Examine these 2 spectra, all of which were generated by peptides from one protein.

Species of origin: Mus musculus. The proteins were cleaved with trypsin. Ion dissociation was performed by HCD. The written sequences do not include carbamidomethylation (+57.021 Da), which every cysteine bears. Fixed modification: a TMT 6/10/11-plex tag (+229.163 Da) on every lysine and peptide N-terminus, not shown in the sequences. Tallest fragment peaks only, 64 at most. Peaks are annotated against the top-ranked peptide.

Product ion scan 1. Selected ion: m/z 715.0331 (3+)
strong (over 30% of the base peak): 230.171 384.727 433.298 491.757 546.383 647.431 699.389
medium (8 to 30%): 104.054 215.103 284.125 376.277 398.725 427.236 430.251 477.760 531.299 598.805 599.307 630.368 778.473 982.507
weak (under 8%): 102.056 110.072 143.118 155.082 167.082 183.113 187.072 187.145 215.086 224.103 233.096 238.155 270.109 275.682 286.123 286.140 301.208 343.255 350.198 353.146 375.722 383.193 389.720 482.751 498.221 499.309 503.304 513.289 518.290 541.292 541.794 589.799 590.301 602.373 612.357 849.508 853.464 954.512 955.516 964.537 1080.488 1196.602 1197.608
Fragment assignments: y1 +K 376.277, y2 +G 433.298, y3 +L 546.383, y4 +T 647.431, y5 +M 778.473, y6 +A 849.508, y7 +D 964.537, b1 +A 301.208, b2 +E 430.251, b3 +T 531.299, b4 +V 630.368, b8 1080.488, b3-H2O 513.289, b4-H2O 612.357, b5-H3PO4 699.389, b7-H3PO4 853.464, b8-H3PO4 982.507, b10-H3PO4 1196.602, a3 503.304, a4 602.373, int. PG 155.082, int. GE 187.072, int. MT-H2O 215.086, int. VD 215.103, int. MT 233.096, int. PGE 284.125, int. GEV 286.140, int. PGEV 383.193, int. PGEVD 498.221, Imm-E 102.056, Imm-M 104.054, intact tag 230.171
Top hit: AETVS(+79.97)PGEVDAMTLGK, 99%

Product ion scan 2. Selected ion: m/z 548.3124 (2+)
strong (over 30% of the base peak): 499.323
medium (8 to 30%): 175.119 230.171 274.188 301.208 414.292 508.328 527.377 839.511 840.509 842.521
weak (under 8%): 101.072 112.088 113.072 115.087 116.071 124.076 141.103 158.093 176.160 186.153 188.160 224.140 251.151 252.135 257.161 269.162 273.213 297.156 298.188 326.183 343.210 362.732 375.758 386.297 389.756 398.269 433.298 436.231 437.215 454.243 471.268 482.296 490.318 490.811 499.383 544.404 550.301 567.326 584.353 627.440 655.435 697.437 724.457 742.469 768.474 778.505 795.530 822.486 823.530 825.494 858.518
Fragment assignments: y1 +R 175.119, y2 +V 274.188, b1 +A 301.208, b2 +L 414.292, b3 +L 527.377, b4 +Q 655.435, y1-NH3 158.093, y2-NH3 257.161, y3-H3PO4 343.210, y4-H3PO4 471.268, y5-H3PO4 584.353, y6-H3PO4 697.437, b5-H3PO4 724.457, b6-H3PO4 823.530, a1 273.213, a2 386.297, a3 499.383, a4 627.440, parent-H3PO4 2+ 499.323, Imm-Q 101.072, Imm-R-NH3 112.088, intact tag 230.171
Top hit: ALLQS(+79.97)VR, 99%

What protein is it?
G protein-regulated inducer of neurite outgrowth 1 (Gprin1, Q3UNH4).

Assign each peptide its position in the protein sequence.
AETVSPGEVDAMTLGK (491-506), ALLQSVR (913-919).

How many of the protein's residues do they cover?
Covered: 23 of 932 residues = 2%.